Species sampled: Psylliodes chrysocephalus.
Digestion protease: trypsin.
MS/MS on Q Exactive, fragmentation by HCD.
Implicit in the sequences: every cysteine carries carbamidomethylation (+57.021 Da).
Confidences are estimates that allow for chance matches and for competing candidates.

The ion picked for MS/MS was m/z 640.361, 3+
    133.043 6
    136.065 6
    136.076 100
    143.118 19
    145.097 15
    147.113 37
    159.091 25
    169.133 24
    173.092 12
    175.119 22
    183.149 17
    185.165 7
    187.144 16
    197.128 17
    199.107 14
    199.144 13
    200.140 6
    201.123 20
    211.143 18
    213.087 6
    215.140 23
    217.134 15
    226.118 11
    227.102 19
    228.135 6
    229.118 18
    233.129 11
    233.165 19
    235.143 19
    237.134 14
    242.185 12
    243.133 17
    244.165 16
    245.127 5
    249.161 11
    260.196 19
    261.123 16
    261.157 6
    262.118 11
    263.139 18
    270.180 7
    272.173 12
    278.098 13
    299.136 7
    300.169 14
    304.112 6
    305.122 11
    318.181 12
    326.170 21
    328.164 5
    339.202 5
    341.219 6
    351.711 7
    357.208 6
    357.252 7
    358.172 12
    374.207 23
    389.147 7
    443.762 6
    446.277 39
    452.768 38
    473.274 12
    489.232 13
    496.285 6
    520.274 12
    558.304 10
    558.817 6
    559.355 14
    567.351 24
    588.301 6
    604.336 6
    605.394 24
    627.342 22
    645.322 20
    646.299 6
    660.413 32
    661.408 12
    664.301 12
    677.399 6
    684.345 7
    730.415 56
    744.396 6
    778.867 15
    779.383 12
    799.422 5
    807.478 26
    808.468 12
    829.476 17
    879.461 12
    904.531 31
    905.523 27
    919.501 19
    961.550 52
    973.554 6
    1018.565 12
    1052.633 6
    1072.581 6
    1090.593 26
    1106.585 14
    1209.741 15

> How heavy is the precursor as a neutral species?
First m/z − 1.00728, then × 3: 1918.061 Da.

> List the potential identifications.
LKDPIYVEGPFTIWIK [99%]

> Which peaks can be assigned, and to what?
136.08 -> imm. Y; 147.11 -> y1+; 159.09 -> imm. W; 242.19 -> b2+; 260.20 -> y2+; 326.17 -> internal DPI; 339.20 -> b3-H2O+; 357.21 -> b3+; 374.21 -> internal PIY; 443.76 -> y7-H2O++; 446.28 -> y3+; 452.77 -> y7++; 473.27 -> internal PIYV; 489.23 -> internal DPIY; 559.36 -> y4+; 567.35 -> b5+; 660.41 -> y5+; 730.42 -> b6+; 807.48 -> y6+; 829.48 -> b7+; 904.53 -> y7+; 961.55 -> y8+; 1072.58 -> y9-H2O+; 1090.59 -> y9+

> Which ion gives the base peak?
m/z 136.076 is identified as imm. Y, representing the immonium ion of tyrosine.

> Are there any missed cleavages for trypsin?
The peptide has 1, after K2.